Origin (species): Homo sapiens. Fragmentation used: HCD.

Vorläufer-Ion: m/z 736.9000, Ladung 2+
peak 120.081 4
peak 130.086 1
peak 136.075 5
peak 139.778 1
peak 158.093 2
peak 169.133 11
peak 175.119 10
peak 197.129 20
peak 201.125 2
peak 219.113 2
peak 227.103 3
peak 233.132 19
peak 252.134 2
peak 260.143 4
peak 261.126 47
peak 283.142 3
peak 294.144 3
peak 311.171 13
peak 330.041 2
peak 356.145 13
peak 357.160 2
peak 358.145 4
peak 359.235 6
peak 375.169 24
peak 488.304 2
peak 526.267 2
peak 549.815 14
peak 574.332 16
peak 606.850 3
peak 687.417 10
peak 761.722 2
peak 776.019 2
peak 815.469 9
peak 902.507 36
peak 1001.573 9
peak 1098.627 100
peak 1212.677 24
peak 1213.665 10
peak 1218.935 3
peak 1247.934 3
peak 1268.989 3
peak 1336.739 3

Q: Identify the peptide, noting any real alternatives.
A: M[Oxidation]LNPVSQLSQAIR (confident)

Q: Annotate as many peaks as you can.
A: 1098.63 is y10; 261.13 is b2; 902.51 is y8; 375.17 is b3; 1212.68 is y11; 197.13 is b2-CH4SO; 233.13 is a2; 574.33 is y5; 549.82 is y10++; 311.17 is b3-CH4SO; 687.42 is y6; 175.12 is y1; 815.47 is y7; 1001.57 is y9; 359.24 is y3; 358.15 is b3-NH3; 606.85 is y11++; 357.16 is b3-H2O; 201.13 is internal-LS; 158.09 is y1-NH3